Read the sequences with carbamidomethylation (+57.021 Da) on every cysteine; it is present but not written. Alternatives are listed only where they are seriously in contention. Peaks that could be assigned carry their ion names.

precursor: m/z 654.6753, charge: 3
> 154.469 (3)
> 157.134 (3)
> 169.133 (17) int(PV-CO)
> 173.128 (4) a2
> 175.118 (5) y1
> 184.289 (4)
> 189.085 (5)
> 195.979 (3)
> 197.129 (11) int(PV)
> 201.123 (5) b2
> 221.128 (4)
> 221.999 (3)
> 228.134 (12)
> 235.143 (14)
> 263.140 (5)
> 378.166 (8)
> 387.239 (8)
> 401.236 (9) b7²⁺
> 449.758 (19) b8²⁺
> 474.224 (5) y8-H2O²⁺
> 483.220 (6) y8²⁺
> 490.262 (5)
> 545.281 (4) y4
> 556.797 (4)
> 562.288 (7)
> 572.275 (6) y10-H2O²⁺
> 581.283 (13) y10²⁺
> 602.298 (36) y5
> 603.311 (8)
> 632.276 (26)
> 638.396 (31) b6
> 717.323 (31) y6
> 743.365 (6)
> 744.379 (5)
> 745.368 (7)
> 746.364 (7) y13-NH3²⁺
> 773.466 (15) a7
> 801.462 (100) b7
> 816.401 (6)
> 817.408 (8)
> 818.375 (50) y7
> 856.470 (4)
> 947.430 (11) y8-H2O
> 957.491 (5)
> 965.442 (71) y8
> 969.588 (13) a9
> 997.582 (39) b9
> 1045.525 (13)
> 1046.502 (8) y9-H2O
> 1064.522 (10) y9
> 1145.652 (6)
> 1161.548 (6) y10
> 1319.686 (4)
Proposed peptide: VTRPLAYPVFTDGNQQR
Match confidence: 0.99
Alternative assignments: none
Theoretical neutral mass: 1961.0119 Da; Error: -4.0 ppm; Intensity explained: 74%; Bonds covered: 10 of 16; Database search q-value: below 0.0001; Observed mass: 1961.004 Da

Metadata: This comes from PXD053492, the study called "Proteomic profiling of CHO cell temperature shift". Derived from Cricetulus griseus. Sample details: strain: CHO-K1 (monoclonal antibody producing); material: cells; medium: SFM-II; treatment: temperature shift to 31 °C. Proteolysis was carried out with trypsin. Fragmentation: HCD; instrument: Orbitrap Eclipse.